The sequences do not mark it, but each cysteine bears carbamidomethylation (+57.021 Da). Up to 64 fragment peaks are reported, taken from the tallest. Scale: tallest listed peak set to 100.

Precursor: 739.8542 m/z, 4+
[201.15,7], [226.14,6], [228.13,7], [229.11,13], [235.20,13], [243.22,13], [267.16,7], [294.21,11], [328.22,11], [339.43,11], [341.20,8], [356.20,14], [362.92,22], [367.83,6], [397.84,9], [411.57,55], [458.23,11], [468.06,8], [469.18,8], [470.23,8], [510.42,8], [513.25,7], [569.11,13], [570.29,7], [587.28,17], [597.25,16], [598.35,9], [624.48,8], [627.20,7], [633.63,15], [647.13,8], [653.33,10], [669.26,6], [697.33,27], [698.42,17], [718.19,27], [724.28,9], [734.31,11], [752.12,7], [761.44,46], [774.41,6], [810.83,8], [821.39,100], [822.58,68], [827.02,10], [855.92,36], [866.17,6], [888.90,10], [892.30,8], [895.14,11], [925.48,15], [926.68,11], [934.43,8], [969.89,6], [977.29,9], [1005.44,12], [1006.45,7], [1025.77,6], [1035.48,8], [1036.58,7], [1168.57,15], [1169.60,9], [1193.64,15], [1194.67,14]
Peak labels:
294.21 → y2
510.42 → y8^2
761.44 → y12^2
895.14 → y14^2
597.25 → y14^3
235.20 → b2
892.30 → b7
1005.44 → b8
1168.57 → b9
653.33 → b10^2
718.19 → b11^2
1006.45 → b8 M+1
1169.60 → b9 M+1
Interpretation: AYREWEGLYHEIFNEPEREDVFK
Probability correct: 90%
Precursor mass error: +1.7 ppm
Matched intensity: 21%
Protein's organism: Bacillus subtilis
Measured neutral mass: 2955.388 Da
Order taken from the database: A1-Y2, R3-G7, I12-E15, P16-V21, F22-K23

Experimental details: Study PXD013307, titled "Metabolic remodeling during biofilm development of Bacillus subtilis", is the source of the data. Source organism: Bacillus subtilis subsp. subtilis NCIB 3610 = ATCC 6051 = DSM 10. Digestion protease: trypsin. Fragment ions were generated by HCD. Expect fragment mass errors of up to 0.5 m/z.